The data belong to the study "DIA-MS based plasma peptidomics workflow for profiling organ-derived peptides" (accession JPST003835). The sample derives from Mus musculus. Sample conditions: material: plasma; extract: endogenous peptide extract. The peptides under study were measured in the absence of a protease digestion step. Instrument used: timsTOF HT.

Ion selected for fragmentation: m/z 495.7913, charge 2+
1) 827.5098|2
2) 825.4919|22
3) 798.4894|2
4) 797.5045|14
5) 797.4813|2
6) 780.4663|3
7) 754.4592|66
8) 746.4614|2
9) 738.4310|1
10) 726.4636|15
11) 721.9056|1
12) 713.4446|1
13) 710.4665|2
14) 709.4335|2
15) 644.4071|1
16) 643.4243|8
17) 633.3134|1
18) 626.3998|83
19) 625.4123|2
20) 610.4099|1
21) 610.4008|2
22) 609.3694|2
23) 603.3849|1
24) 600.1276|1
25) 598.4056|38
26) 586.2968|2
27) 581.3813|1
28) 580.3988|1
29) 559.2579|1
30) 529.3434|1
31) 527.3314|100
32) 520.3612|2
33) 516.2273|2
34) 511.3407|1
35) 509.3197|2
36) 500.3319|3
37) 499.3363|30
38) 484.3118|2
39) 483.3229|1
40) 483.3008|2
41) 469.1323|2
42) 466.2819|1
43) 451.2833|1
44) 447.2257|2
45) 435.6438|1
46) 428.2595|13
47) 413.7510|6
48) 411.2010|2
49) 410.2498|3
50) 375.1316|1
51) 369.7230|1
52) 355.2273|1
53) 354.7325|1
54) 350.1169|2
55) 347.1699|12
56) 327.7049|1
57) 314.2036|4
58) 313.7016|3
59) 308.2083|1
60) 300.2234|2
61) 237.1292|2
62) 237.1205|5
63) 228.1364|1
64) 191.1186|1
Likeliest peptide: RGLTVVQAF
Confidence: 0.98
PTMs: none
Protein: Farnesyl pyrophosphate synthase (Fdps, Q920E5)
Position in protein: 60-68
Species: Mus musculus
Precursor neutral mass: 989.568 Da
Labelled peaks: 237.12: y2, 428.26: b4, 527.33: b5, 626.40: b6, 313.70: b6(2+), 754.46: b7, 825.49: b8, 347.17: y3-H2O, 447.23: y4-NH3, 410.25: b4-H2O, 509.32: b5-H2O, 609.37: b6-NH3, 499.34: a5, 598.41: a6, 726.46: a7